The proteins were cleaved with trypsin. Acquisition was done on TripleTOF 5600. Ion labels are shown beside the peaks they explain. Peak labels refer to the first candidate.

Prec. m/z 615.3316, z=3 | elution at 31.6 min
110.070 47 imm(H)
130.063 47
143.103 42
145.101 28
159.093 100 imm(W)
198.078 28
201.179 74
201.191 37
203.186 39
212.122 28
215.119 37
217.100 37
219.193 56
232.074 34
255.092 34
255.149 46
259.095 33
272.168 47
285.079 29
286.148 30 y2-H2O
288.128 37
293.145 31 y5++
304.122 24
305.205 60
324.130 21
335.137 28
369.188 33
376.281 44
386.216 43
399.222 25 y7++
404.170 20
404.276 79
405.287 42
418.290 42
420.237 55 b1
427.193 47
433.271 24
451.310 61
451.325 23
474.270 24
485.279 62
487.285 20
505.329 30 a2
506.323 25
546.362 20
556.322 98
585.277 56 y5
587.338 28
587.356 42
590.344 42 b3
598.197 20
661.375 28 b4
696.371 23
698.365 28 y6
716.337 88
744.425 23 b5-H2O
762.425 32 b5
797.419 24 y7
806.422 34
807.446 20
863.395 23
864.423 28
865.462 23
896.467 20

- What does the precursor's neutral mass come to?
  It is 1842.973 Da, since (m/z − 1.00728) × 3 gives that value.

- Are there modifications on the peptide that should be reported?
  Yes. Modification(s): an iTRAQ 8-plex tag on the N-terminus.

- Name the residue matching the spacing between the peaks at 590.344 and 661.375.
  The gap equals 71.031 and corresponds to alanine (A), which has a residue mass of 71.037.

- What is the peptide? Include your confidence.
  #1 [+304.2054]-DLGATWVVLGHSER [0.99]

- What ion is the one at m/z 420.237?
  That's b1 at m/z 420.237, in other words the first residue (D), charge 1+.

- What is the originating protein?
  Triosephosphate isomerase (Tpi1, P48500), residues 86 to 99 (not unique: other genes encoding it, 3).

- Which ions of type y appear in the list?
  y5, y6 and y7.

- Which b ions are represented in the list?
  b1, b3, b4 and b5.